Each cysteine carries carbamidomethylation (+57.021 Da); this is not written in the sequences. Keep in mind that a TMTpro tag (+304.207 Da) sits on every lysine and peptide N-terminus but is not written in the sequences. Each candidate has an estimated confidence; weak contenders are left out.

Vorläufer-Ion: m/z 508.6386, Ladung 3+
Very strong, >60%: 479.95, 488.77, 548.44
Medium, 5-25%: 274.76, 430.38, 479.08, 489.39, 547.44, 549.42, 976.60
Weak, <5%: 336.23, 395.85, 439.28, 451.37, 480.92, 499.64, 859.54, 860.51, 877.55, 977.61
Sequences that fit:
1. M[+15.9949]PAVASVPK (85%)
2. NQRCIPK (5%)
The fragments do not clearly separate these candidates.
Elemental formula: C56[13C]14H120N12[15N]4O18S | Precursor error: -6.5 ppm | Explained intensity: 84% | Bonds covered: 3 of 8 | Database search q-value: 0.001 | Protein match: Ubiquitin carboxyl-terminal hydrolase 8 (USP8, P40818)
Peak labels (top candidate):
274.76 y2^2
430.38 b6-H2O^2
439.28 b6^2
451.37 y1
479.95 b7-H2O^2
488.77 b7^2 or y7^2
548.44 y2
859.54 b6-H2O
860.51 b6-H2O isotope
877.55 b6
976.60 b7
977.61 b7 isotope

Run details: Source organism: Homo sapiens. Biotin labeling (500 µM, 1 h), streptavidin pulldown, on-bead trypsin digestion, TMT10plex labeling, high-pH reversed-phase fractionation into 8 fractions; nano-LC C18 on Orbitrap Fusion with multinotch SPS-MS3; Proteome Discoverer 2.4. Recorded for this sample: strain: HEK293A; material: cells; extract: streptavidin pulldown of biotinylated proteins; multiplexed conditions: Galphaq(Q209L)-TurboID, Galphaq(wild type)-TurboID, TurboID-CaaX control. The proteins had been digested by trypsin. Mass spectrometer Orbitrap Fusion, fragmentation CID. MS2 resolution: low (0.5 m/z tolerance).